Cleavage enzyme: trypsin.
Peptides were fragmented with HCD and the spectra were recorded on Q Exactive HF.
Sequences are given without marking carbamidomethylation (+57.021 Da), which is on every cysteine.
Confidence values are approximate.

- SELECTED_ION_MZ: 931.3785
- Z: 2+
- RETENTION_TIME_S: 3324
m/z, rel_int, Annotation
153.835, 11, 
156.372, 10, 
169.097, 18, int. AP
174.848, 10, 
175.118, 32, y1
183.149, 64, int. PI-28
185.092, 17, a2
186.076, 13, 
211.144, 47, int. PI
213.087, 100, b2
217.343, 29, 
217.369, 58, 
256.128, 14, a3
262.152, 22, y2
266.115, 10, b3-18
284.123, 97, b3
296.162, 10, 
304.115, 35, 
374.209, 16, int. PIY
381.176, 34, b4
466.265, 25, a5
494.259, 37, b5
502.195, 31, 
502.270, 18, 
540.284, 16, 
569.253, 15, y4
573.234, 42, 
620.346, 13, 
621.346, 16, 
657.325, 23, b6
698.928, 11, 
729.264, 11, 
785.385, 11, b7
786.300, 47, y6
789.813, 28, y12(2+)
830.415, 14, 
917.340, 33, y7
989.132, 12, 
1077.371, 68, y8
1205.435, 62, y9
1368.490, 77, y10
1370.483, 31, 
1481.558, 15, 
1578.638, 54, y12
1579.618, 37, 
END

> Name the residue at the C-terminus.
That is arginine (R).

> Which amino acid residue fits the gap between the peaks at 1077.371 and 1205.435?
Gap 128.064: glutamine (Q), residue mass 128.059.

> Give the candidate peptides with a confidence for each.
PDAPIYQCMGCCFSR
Posterior probability: 0.99